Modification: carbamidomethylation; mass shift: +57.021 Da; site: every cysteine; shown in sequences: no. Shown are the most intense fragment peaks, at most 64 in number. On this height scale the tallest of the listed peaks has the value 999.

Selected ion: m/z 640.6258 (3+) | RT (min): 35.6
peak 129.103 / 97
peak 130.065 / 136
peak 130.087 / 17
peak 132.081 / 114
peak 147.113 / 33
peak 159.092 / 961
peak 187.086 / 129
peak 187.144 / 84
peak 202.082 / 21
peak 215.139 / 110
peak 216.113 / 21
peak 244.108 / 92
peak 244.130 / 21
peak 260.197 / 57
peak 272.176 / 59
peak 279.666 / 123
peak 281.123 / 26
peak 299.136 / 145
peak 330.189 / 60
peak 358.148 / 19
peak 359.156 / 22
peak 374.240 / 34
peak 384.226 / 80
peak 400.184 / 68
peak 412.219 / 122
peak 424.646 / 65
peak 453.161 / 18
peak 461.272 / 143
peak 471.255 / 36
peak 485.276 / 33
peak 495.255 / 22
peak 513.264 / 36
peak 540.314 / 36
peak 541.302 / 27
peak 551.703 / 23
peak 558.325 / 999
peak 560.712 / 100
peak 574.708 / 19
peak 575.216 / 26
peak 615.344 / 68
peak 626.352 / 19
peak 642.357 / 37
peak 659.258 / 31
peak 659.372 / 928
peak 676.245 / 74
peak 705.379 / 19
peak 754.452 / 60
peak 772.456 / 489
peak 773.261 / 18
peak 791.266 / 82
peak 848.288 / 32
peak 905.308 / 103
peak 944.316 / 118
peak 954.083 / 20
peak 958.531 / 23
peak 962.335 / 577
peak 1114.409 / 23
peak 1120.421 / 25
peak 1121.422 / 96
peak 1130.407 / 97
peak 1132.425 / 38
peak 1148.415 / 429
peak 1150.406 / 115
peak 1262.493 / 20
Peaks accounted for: 558.325 y5; 159.092 imm W; 659.372 y6; 962.335 b10; 772.456 y7; 1148.415 b11; 299.136 int PSN; 461.272 y4; 279.666 y5²⁺; 412.219 int PSNI; 944.316 b10-H2O; 215.139 int IT; 905.308 b9; 1130.407 b11-H2O; 129.103 y1-H2O; 244.108 int GW; 187.144 int IT-CO; 791.266 b7; 676.245 b6; 400.184 int TPSN; 424.646 b8²⁺; 754.452 y7-H2O; 330.189 y6²⁺; 260.197 y2; 540.314 y5-H2O; 471.255 y8-NH3²⁺; 374.240 y3; 147.113 y1; 848.288 b8; 541.302 y5-NH3; 281.123 int PSN-H2O; 1120.421 a11; 958.531 y8; 359.156 b3; 244.130 b2; 216.113 int GW-CO; 202.082 int SN; 574.708 b11²⁺; 358.148 int GGGW; 453.161 b9²⁺; 773.261 b7-H2O; 130.087 y1-NH3
Possible identities:
1) KDDSDDDGGGWITPSNIK | very high, 99%
PTMs: none | Monoisotopic mass: 1918.8545 Da | Precursor mass error: +0.6 ppm | Backbone bonds with an ion: 14 of 17 | From protein: RNA-binding protein NOB1 (NOB1, Q9ULX3) | Precursor neutral mass: 1918.856 Da | Residues the ladder does not order: K1-D2, S4-D6

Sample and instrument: Species: Homo sapiens. The digestion used trypsin. Fragmentation | HCD.